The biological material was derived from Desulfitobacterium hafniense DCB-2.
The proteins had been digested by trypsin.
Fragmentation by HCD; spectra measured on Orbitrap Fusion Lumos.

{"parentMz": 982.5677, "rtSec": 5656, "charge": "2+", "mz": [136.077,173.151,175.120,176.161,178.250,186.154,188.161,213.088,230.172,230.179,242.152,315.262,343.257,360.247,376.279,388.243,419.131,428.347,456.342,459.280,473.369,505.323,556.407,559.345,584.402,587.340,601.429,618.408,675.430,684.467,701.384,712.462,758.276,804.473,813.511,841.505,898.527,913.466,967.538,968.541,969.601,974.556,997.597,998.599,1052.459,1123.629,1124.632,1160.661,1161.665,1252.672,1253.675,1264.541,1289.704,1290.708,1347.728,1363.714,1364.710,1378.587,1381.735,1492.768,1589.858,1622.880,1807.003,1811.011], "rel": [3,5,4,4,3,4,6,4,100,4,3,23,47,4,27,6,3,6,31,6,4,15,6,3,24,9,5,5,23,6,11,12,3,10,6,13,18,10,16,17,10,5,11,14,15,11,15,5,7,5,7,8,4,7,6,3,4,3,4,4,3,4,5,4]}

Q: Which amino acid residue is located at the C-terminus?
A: Lysine [K].

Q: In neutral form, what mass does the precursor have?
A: Applying (m/z − 1.00728) × 2 yields 1963.121 Da.

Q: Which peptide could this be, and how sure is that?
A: (+229.16)-LLQQEGVYEGLEK(+229.16) - 99%

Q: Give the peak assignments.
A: y1 at 376.279; y2 at 505.323; y3 at 618.408; y4 at 675.430; y5 at 804.473; y6 at 967.538; y8 at 1123.629; y9 at 1252.672; b1 at 343.257; b2 at 456.342; b3 at 584.402; b4 at 712.462; b5 at 841.505; b6 at 898.527; b7 at 997.597; b8 at 1160.661; b9 at 1289.704; y10-NH3 at 1363.714; a1 at 315.262; a2 at 428.347; a3 at 556.407; a4 at 684.467; a5 at 813.511; a7 at 969.601; int. LQ at 242.152; imm Y at 136.077; whole tag at 230.172; y6 13C at 968.541; b7 13C at 998.599; y8 13C at 1124.632; b8 13C at 1161.665; y10-NH3 13C at 1364.710

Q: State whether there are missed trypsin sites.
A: No missed sites.

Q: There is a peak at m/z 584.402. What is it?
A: At m/z 584.402 the ion is b3, which denotes the first 3 residues (LLQ), charge 1+.